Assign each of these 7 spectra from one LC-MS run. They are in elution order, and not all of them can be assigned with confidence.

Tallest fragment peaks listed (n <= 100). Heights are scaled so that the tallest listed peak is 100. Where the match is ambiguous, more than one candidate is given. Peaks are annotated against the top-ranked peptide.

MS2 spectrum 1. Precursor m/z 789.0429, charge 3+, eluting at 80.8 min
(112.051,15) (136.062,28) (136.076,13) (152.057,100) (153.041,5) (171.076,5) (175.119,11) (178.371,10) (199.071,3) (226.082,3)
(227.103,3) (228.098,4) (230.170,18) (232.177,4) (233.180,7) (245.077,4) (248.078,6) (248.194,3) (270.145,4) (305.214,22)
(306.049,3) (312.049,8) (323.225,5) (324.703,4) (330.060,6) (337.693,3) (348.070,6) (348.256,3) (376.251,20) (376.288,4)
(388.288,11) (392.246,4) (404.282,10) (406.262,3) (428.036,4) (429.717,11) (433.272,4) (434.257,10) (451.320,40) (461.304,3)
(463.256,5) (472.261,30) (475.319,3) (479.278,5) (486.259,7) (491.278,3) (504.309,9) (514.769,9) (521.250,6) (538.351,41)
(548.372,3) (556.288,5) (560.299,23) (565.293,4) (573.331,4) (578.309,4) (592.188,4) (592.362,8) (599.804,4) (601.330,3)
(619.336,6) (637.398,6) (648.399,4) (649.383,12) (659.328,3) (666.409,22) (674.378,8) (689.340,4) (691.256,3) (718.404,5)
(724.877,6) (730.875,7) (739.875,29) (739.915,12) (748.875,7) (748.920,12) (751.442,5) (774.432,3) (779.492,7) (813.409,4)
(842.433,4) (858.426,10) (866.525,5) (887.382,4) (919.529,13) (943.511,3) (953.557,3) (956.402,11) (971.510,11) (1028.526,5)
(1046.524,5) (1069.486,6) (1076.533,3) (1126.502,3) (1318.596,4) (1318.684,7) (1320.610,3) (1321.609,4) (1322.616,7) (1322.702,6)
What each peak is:
ion	m/z
y1 +K(tmtpro)	451.320
y2 +S	538.351
y3 +Q	666.409
y4 +L	779.492
y5 +S	866.525
y6 +S	953.557
y11 2+	739.875
b1 +(tmtpro)-A	376.251
b2 +Q	504.309
b5 +S(ph)TD	887.382
y3-H2O	648.399
y3-NH3	649.383
y3-H2O 2+	324.703
y11-H2O 2+	730.875
b3-H3PO4	573.331
b4-H3PO4	674.378
b6-H3PO4	956.402
b7-H3PO4	1069.486
b8-H3PO4	1126.502
a1	348.256
tag ion	305.214
Ranked matches:
  (tmtpro)-AQS(ph)TDS(ph)LGTSSSLQSK(tmtpro) | 80%
  (tmtpro)-AQST(ph)DS(ph)LGTSSSLQSK(tmtpro) | 10%
Localization is not certain.

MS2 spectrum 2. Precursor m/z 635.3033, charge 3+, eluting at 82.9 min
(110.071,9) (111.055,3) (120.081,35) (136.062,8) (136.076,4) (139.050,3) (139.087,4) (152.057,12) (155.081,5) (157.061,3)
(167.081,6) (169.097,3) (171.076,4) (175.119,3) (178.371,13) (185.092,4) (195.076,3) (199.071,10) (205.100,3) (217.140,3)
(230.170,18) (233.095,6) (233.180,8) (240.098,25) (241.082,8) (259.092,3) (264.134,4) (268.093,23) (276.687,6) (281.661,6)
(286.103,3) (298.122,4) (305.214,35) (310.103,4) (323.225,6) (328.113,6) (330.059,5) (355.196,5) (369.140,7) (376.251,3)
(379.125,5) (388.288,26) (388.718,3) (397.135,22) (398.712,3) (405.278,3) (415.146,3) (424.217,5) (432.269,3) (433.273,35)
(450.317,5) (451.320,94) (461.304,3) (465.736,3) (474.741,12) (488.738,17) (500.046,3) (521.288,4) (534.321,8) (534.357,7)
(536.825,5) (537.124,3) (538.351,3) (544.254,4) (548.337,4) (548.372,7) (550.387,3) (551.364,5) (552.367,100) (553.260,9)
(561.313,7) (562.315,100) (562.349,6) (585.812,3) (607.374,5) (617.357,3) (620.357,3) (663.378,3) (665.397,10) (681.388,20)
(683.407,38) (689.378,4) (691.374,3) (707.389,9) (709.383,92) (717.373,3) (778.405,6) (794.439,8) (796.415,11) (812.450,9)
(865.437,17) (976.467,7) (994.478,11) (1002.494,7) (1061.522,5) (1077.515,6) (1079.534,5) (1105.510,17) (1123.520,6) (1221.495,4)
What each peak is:
ion	m/z
y1 +K(tmtpro)	451.320
y2 +T	552.367
y2 2+	276.687
y3 +M	683.407
y4 +E	812.450
b1 +(tmtpro)-Q	433.273
b2 +E	562.315
b3 +F	709.383
b4 +S	796.415
b7 +S(ph)EE	1221.495
y2-H2O	534.357
y3-H2O	665.397
y4-H2O	794.439
b3-H2O	691.374
b4-H2O	778.405
b5-H3PO4	865.437
b6-H3PO4	994.478
b7-H3PO4	1123.520
a1	405.278
a2	534.321
a3	681.388
internal MT-CO	205.100
internal MT	233.095
internal EE-H2O	241.082
internal EE	259.092
Imm-F	120.081
tag ion	305.214
Ranked matches:
  (tmtpro)-QEFSS(ph)EEMTK(tmtpro) | 98%

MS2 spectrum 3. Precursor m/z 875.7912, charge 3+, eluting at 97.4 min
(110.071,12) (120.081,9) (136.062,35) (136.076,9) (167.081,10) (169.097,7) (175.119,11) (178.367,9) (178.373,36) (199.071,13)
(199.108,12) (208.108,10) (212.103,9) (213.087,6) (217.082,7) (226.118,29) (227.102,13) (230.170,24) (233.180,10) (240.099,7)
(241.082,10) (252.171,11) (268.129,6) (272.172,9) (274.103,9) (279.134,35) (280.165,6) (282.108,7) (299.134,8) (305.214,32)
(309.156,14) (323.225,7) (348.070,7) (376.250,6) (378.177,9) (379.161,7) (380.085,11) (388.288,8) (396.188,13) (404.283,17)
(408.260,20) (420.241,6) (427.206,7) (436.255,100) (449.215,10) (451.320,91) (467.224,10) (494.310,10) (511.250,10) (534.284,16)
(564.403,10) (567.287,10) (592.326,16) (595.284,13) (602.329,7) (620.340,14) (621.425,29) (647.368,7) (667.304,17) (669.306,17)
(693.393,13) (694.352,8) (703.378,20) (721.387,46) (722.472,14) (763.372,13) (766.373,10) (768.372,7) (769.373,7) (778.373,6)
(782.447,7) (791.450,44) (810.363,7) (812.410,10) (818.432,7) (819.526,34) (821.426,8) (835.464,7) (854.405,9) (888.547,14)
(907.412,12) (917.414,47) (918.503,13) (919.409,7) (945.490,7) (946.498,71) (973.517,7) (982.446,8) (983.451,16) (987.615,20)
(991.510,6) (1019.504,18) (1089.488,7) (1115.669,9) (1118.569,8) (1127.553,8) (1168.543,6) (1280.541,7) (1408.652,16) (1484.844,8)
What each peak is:
ion	m/z
y1 +K(tmtpro)	451.320
y2 +I	564.403
y3 +G	621.425
y4 +T	722.472
y5 +P	819.526
b1 +(tmtpro)-M	436.255
b3 +PS	620.340
b4 +T	721.387
b5 +P	818.432
b6 +Q	946.498
y6-H3PO4	888.547
y7-H3PO4	987.615
y7-H3PO4 2+	494.310
y9-H3PO4	1115.669
y13-H3PO4	1484.844
y14-H3PO4 2+	791.450
b3-H2O	602.329
b4-H2O	703.378
a1	408.260
a4	693.393
a6	918.503
internal PNS	299.134
internal PPN	309.156
internal PPNS	396.188
internal PPNSA	467.224
internal PSTPQ	511.250
tag ion	305.214
Ranked matches:
  (tmtpro)-MPSTPQPPNSAGAVS(ph)PTGIK(tmtpro) | 99%

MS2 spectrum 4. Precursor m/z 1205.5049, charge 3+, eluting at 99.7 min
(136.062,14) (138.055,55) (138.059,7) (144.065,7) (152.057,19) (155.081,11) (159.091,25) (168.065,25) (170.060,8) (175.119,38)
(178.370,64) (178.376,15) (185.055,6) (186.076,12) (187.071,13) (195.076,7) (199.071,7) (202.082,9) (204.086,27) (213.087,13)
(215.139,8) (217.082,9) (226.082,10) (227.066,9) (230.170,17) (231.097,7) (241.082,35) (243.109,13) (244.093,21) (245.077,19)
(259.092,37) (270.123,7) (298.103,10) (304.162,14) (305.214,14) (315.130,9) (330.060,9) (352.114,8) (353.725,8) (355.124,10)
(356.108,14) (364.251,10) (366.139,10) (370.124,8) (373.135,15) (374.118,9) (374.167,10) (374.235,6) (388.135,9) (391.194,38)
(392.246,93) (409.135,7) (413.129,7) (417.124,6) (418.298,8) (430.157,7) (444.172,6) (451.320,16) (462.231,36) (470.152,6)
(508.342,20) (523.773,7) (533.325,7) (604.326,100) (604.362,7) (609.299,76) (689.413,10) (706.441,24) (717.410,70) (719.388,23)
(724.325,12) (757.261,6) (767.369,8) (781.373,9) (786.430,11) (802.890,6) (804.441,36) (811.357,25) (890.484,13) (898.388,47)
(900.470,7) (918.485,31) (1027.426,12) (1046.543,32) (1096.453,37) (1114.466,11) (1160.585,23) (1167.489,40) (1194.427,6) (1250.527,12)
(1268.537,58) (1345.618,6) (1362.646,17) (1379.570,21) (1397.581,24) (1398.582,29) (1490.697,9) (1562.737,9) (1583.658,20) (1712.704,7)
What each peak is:
ion	m/z
y1 +R	175.119
y2 +E	304.162
y3 +S	391.194
y4 +A	462.231
y5 +F	609.299
y6 +D	724.325
y7 +S	811.357
y8 +S	898.388
y9 +E	1027.426
y10 +S(ph)	1194.427
b1 +(tmtpro)-S	392.246
b3 +PD	604.326
b4 +L	717.410
b5 +S	804.441
b6 +N	918.485
b7 +Q	1046.543
b8 +N	1160.585
b10 +SD	1362.646
b11 +Q	1490.697
y3-NH3	374.167
y10-H3PO4	1096.453
y11-H3PO4	1167.489
y12-H3PO4	1268.537
y13-H3PO4	1397.581
y14-H3PO4	1583.658
y15-H3PO4	1712.704
b5-H2O	786.430
b6-H2O	900.470
b10-NH3	1345.618
a1	364.251
a4	689.413
a6	890.484
internal ES-H2O	199.071
internal SN	202.082
internal PD	213.087
internal ES	217.082
internal ET	231.097
internal EE-H2O	241.082
internal NQ	243.109
internal DQ	244.093
internal EE	259.092
internal DQA	315.130
internal NEE-H2O	355.124
internal NEE	373.135
internal ANEE	444.172
Imm-W	159.091
tag ion	305.214
y13-H3PO4 isotope	1398.582
Ranked matches:
  (tmtpro)-SPDLSNQNSDQANEEWETAS(ph)ESSDFASER | 98%

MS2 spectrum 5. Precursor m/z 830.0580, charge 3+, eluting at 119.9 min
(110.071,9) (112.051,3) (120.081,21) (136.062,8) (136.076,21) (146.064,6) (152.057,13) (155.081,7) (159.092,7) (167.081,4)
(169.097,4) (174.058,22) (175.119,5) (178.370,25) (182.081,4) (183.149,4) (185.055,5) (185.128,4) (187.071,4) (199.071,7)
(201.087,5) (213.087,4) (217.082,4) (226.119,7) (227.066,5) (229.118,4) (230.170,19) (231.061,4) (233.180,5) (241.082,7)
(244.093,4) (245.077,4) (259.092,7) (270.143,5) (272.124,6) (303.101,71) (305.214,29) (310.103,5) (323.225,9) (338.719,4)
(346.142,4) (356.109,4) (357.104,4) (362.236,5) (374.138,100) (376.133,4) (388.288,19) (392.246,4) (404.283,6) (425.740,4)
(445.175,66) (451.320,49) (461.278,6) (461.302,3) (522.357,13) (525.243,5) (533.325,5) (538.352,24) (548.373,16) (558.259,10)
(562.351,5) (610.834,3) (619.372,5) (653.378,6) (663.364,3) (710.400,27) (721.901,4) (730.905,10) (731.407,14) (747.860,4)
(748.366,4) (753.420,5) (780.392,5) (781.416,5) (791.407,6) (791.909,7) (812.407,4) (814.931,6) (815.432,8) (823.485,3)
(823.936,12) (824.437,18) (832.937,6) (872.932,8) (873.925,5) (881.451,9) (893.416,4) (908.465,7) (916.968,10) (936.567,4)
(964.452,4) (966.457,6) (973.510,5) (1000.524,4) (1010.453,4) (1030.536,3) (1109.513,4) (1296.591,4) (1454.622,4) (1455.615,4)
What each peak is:
ion	m/z
y1 +K(tmtpro)	451.320
y2 +S	538.352
y3 +D	653.378
y4 +G	710.400
y5 +L	823.485
y6 +L	936.567
y13 2+	872.932
b1 +(ac)-M	174.058
b2 +E	303.101
b3 +A	374.138
b4 +A	445.175
b5 +L	558.259
y11-H3PO4 2+	730.905
y13-H3PO4 2+	823.936
y14-H3PO4 2+	881.451
y15-H3PO4 2+	916.968
y16-H3PO4 2+	973.510
b14-H3PO4	1454.622
a1	146.064
a3	346.142
internal AL	185.128
internal AD	187.071
internal EA	201.087
internal PD	213.087
internal ADG	244.093
internal EAA	272.124
tag ion	305.214
y11-H3PO4 2+ isotope	731.407
y13-H3PO4 2+ isotope	824.437
b14-H3PO4 isotope	1455.615
Ranked matches:
  (ac)-MEAALADGEPDRSS(ph)LLGDSK(tmtpro) | 60%
  (ac)-MEAALADGEPDRS(ph)SLLGDSK(tmtpro) | 40%
Localization is not certain.

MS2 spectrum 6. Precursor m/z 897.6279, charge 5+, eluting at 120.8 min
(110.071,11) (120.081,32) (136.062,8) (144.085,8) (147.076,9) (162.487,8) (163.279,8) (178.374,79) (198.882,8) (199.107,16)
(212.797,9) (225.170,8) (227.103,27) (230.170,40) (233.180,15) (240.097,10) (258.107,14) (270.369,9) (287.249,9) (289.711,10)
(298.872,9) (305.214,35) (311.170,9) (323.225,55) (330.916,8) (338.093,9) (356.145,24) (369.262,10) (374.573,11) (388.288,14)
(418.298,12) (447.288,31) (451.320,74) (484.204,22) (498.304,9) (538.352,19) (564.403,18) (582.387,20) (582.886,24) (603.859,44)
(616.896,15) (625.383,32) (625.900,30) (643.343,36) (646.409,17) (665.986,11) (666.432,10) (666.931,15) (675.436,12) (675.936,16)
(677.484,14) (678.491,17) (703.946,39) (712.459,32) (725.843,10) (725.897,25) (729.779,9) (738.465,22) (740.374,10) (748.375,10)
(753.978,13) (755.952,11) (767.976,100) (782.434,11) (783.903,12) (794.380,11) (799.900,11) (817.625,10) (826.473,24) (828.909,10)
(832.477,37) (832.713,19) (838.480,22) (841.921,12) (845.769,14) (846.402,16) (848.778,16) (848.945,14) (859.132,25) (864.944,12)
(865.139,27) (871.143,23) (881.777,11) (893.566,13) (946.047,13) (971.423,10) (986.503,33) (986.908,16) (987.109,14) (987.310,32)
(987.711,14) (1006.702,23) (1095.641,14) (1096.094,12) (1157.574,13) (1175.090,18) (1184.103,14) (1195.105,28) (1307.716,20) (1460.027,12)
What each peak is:
ion	m/z
y1 +K(tmtpro)	451.320
y2 +S	538.352
y3 +S	625.383
y4 +L	738.465
b1 2+ +(tmtpro)-K(tmtpro)	369.262
b5 2+	582.387
b6 2+ +S	625.900
b7 2+ +V	675.436
b8 2+ +G	703.946
b9 2+ +Q	767.976
y13-NH3 2+	846.402
b6-H2O 2+	616.896
b7-H2O 2+	666.432
internal PEE	356.145
internal QPEE	484.204
Imm-H	110.071
tag ion	305.214
b5 2+ isotope	582.886
b7-H2O 2+ isotope	666.931
b7 2+ isotope	675.936
Ranked matches:
  (tmtpro)-K(tmtpro)IALESVGQPEEQMES(ph)GNC(cam)SGGDDDWTHLSSK(tmtpro) | 40%
  (tmtpro)-K(tmtpro)IALESVGQPEEQMESGNC(cam)S(ph)GGDDDWTHLSSK(tmtpro) | 30%
  (tmtpro)-K(tmtpro)IALESVGQPEEQMESGNC(cam)SGGDDDWT(ph)HLSSK(tmtpro) | 15%
Localization is not certain.

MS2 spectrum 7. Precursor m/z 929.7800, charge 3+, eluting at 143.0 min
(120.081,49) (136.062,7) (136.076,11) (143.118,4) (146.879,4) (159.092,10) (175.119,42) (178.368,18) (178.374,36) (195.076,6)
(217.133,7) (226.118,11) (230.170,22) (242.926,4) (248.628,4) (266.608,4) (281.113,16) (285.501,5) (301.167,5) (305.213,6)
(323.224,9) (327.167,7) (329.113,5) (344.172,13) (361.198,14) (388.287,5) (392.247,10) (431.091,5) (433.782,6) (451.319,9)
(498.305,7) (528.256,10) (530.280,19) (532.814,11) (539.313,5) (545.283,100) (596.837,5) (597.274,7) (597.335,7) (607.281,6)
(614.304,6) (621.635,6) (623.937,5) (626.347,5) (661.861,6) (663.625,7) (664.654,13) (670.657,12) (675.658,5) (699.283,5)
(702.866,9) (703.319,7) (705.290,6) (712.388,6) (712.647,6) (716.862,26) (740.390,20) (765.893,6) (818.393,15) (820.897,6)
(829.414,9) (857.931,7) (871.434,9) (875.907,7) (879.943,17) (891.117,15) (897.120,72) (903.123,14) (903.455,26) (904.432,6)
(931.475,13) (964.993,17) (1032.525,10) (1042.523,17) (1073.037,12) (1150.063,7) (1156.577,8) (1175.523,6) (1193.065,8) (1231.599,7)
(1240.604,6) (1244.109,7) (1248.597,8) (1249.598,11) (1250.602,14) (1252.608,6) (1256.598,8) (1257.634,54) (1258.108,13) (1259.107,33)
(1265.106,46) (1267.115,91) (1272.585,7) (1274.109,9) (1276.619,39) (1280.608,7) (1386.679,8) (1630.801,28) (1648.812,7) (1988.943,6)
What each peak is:
ion	m/z
y1 +R	175.119
y2 +W	361.198
y4 +PS	545.283
b1 +(tmtpro)-S	392.247
b2 +F	539.313
b3 +S	626.347
b4 +N	740.390
b5 +Y	903.455
b6 2+ +R	530.280
b9 2+ +PFE	716.862
b11 2+ +PQ	829.414
b12 2+ +T	879.943
b14 2+ +LG	964.993
y2-NH3	344.172
y4-NH3	528.256
y5-H3PO4	614.304
y7-H3PO4	818.393
y8-H3PO4	931.475
y9-H3PO4	1032.525
y11-H3PO4	1257.634
y12-H3PO4	1386.679
y14-H3PO4	1630.801
b6-NH3	1042.523
b11-NH3 2+	820.897
b12-NH3 2+	871.434
b16-H3PO4 2+	1073.037
parent-H3PO4 3+	897.120
internal PQ	226.118
internal PQT	327.167
Imm-F	120.081
Imm-Y	136.076
Imm-W	159.092
tag ion	305.213
Ranked matches:
  (tmtpro)-SFSNYRPFEPQTLGFS(ph)PSWR | 99%

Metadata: Organism of origin: Mus musculus. The sample: material: pancreas tissue; extract: phosphopeptide enrichment (Fe-NTA). Peptides were generated by digestion with trypsin. Setup: Orbitrap Fusion Lumos, HCD.